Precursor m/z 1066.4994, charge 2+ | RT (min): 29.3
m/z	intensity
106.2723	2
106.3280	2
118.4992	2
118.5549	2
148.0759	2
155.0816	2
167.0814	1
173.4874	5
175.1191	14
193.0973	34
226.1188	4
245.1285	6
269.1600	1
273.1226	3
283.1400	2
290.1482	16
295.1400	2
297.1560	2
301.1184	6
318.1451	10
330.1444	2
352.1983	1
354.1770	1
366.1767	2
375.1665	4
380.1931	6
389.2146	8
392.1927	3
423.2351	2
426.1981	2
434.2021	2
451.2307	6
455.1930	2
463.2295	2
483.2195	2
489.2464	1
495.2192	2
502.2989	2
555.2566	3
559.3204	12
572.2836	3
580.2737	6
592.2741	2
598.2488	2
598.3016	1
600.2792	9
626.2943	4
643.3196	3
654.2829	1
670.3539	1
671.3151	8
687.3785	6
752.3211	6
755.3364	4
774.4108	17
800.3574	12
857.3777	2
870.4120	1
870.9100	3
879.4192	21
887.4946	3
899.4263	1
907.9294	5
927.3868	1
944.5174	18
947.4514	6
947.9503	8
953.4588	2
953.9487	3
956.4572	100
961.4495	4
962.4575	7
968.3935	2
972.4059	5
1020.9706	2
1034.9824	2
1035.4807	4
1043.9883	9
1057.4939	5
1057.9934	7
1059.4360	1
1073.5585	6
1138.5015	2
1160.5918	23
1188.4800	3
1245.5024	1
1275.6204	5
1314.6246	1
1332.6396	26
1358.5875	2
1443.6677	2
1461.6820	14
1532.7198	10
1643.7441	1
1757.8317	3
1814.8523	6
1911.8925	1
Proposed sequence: [Carbamidomethyl]-YPGPQAEGDSEGLSQGLVDR (prob. 0.65)
Fragment annotation:
ion	m/z
y1	175.1191
y2	290.1482
y3	389.2146
y4	502.2989
y5	559.3204
y6	687.3785
y7	774.4108
y8	887.4946
y9	944.5174
y10	1073.5585
y11	1160.5918
y12	1275.6204
y13	1332.6396
y14	1461.6820
y15	1532.7198
y17	1757.8317
y17^2	879.4192
y18	1814.8523
y18^2	907.9294
y19	1911.8925
y19^2	956.4572
b2	318.1451
b3	375.1665
b5	600.2792
b6	671.3151
b7	800.3574
b8	857.3777
b9	972.4059
b10	1059.4360
b11	1188.4800
b12	1245.5024
b13	1358.5875
y2-NH3	273.1226
y6-NH3	670.3539
y11-NH3^2	572.2836
y13-H2O	1314.6246
y14-H2O	1443.6677
y16-NH3	1643.7441
y17-H2O^2	870.4120
y17-NH3^2	870.9100
y19-H2O^2	947.4514
y19-NH3^2	947.9503
b6-NH3	654.2829
a1	193.0973
a6	643.3196
p-H2O^2	1057.4939
p-NH3^2	1057.9934
internal-PG	155.0816
internal-PQ	226.1188
internal-GPQ	283.1400
internal-PQA	297.1560
internal-GPQA	354.1770
internal-PGPQ	380.1931
internal-PQAE	426.1981
internal-PGPQA	451.2307
internal-PQAEG	483.2195
internal-PGPQAE	580.2737
internal-PQAEGD	598.2488

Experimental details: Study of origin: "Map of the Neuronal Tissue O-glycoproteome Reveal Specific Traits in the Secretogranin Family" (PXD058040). The sample under study is from Homo sapiens. Experimental condition: strain: SH-SY5Y; material: conditioned culture medium (secretome); genotype: wild type; medium: serum-free RPMI. The enzyme used for digestion was trypsin. Fragment spectra were generated by HCD and measured on Orbitrap Fusion.